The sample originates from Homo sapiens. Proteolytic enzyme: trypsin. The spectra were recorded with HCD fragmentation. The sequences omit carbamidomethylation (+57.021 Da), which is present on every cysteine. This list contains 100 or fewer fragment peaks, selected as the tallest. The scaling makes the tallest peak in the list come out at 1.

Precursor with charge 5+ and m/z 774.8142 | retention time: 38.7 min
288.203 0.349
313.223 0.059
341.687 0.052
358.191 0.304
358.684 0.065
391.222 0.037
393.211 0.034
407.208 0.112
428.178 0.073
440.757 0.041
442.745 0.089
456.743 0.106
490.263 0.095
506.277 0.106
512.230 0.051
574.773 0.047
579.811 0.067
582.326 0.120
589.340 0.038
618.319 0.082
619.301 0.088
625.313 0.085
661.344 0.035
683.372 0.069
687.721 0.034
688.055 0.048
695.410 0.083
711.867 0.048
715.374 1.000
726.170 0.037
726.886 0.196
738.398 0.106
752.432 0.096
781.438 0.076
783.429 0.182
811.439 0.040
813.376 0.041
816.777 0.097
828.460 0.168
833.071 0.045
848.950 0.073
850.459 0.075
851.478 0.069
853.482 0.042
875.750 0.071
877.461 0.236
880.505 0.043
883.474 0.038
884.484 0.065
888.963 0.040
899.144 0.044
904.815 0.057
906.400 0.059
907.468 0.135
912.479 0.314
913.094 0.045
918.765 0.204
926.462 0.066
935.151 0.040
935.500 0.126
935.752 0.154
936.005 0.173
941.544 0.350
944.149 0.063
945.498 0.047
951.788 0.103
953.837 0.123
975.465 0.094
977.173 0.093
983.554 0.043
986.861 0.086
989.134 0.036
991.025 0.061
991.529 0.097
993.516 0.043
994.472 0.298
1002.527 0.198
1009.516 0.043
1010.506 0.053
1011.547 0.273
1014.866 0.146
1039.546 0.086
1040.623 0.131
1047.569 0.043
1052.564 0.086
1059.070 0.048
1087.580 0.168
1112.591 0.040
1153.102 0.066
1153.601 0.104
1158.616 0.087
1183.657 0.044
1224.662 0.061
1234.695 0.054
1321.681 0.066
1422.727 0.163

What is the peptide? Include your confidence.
{"MPSRFPPVVFYTPKELGGLGMLSMGHVLIPQSDLR": 0.99}

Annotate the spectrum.
y6 = 715.374, y8 = 941.544, y2 = 288.203, b8 = 912.479, y6^2 = 358.191, b9 = 1011.547, y16^2 = 877.461, b18^2 = 1002.527, y13^2 = 726.886, y14^2 = 783.429, y7 = 828.460, b20^2 = 1087.580, b12 = 1422.727, b28^3 = 1014.866, y9 = 1040.623, y26^3 = 953.837, internal PKELGG = 582.326, b7^2 = 407.208, b9^2 = 506.277, b8^2 = 456.743, b21^2 M+1 = 1153.601, y19^2 M+1 = 991.529, y23^3 = 816.777, y4 = 490.263, b27^3 = 977.173, b5 = 619.301, b10 = 1158.616, b29^3 = 1052.564, y27^3 = 986.861, y5 = 618.319, y24^3 = 850.459, y15^2 = 848.950, internal PQSD = 428.178, y12^2 = 683.372, b10^2 = 579.811, b11 = 1321.681, b21^2 = 1153.102, b6^2 = 358.684, a8 = 884.484, b26^3 = 944.149, y23^2 = 1224.662, y19^2 = 991.025, y25^3 = 904.815, y11 = 1234.695, b12^2 = 711.867, b19^2 = 1059.070, b16^2 = 945.498, a9 = 983.554, y20^2 = 1047.569, b15^2 = 888.963, y7-NH3 = 811.439, y10^2 = 589.340, b11^2 = 661.344

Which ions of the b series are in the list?
b5, b6, b7, b8, b9, b10, b11, b12, b15, b16, b18, b19, b20, b21, b26, b27, b28 and b29.